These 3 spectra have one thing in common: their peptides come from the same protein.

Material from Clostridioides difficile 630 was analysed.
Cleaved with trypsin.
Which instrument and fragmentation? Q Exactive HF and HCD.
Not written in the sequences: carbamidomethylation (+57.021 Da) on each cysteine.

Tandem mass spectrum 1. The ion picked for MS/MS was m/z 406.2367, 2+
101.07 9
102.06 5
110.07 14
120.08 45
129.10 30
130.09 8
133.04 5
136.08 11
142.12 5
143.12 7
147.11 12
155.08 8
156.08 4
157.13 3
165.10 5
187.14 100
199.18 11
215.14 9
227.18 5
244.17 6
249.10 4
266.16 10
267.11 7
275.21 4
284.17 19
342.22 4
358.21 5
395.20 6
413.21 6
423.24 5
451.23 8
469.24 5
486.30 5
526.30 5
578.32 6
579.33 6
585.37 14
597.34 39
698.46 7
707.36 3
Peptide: TIAIEHK (confidence 0.99)
Peak labels:
m/z 102.06: Imm-E
m/z 110.07: Imm-H
m/z 129.10: y1-H2O
m/z 130.09: y1-NH3
m/z 147.11: y1
m/z 187.14: a2
m/z 215.14: b2
m/z 249.10: internal EH-H2O
m/z 266.16: y2-H2O
m/z 267.11: internal EH
m/z 284.17: y2
m/z 395.20: y3-H2O
m/z 413.21: y3
m/z 451.23: internal AIEH
m/z 526.30: y4
m/z 579.33: y5-H2O
m/z 597.34: y5

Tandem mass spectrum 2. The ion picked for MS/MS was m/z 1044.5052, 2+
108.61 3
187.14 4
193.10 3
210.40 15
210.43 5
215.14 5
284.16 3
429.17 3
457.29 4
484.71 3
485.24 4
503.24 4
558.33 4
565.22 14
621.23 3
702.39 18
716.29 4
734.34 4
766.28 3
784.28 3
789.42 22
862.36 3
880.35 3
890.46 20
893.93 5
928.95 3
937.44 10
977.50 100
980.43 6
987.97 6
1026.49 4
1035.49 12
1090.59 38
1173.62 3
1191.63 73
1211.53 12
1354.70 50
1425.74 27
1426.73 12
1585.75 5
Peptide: ITSSNCAYTISTSGSTGRPK (confidence 0.99)
Peak labels:
m/z 187.14: a2
m/z 215.14: b2
m/z 284.16: b3-H2O
m/z 457.29: y4
m/z 485.24: b5-H2O
m/z 503.24: b5
m/z 558.33: y5
m/z 702.39: y7
m/z 716.29: b7-H2O
m/z 789.42: y8
m/z 880.35: b8-NH3
m/z 890.46: y9
m/z 893.93: y17^2+
m/z 937.44: y18^2+
m/z 977.50: y10
m/z 980.43: b9-H2O
m/z 987.97: y19^2+
m/z 1035.49: precursor-H2O^2+
m/z 1090.59: y11
m/z 1173.62: y12-H2O
m/z 1191.63: y12
m/z 1354.70: y13
m/z 1425.74: y14
m/z 1585.75: y15

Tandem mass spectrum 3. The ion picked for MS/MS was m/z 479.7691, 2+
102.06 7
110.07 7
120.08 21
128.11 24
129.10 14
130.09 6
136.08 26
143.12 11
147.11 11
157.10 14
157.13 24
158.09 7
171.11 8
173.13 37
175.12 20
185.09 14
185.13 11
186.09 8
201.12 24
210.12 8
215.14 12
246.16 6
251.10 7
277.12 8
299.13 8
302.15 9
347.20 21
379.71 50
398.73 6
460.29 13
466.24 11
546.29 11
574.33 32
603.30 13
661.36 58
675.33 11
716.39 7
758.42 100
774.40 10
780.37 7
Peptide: VTPSNIATR (confidence 0.99)
Peak labels:
m/z 157.10: internal PS-CO
m/z 157.13: internal IA-CO
m/z 158.09: y1-NH3
m/z 173.13: a2
m/z 175.12: y1
m/z 185.09: internal PS
m/z 185.13: internal IA
m/z 201.12: b2
m/z 299.13: internal PSN
m/z 347.20: y3
m/z 379.71: y7^2+
m/z 460.29: y4
m/z 574.33: y5
m/z 661.36: y6
m/z 758.42: y7

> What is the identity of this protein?
Synthetase (CD630_14030, Q18BS4).

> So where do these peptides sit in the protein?
VTPSNIATR (256-264), ITSSNCAYTISTSGSTGRPK (381-400), TIAIEHK (401-407).

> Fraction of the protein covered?
The peptides cover 36 of the 729 residues, i.e. 5%.